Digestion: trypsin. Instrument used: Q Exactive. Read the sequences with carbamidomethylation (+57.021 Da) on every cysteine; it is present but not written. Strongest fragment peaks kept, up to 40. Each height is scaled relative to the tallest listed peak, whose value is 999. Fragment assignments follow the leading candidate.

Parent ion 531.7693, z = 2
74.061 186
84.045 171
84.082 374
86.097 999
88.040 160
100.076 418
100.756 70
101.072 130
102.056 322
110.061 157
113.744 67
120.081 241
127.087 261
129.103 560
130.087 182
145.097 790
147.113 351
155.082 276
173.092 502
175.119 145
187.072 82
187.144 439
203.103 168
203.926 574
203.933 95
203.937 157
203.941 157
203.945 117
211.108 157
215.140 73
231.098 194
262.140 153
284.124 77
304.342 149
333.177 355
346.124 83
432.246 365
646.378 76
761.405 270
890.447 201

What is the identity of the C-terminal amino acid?
Lysine, i.e. K.

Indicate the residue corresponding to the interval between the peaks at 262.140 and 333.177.
That is a gap of 71.037, so it matches alanine (A) (residue mass 71.037).

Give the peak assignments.
147.113 y1 +K; 262.140 y2 +D; 333.177 y3 +A; 432.246 y4 +V; 646.378 y6 +TI; 761.405 y7 +D; 890.447 y8 +E; 173.092 b2 +AT; 129.103 y1-H2O; 130.087 y1-NH3; 155.082 b2-H2O; 284.124 b3-H2O; 145.097 a2; 187.072 AD internal; 187.144 TI-CO internal; 203.103 TE-CO internal; 215.140 TI internal; 231.098 TE internal; 346.124 TED internal; 74.061 immonium T; 84.045 immonium E-H2O; 84.082 immonium K-NH3; 86.097 immonium L/I; 88.040 immonium D; 102.056 immonium E

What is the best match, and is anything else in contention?
1. ATEDTIVADK - confident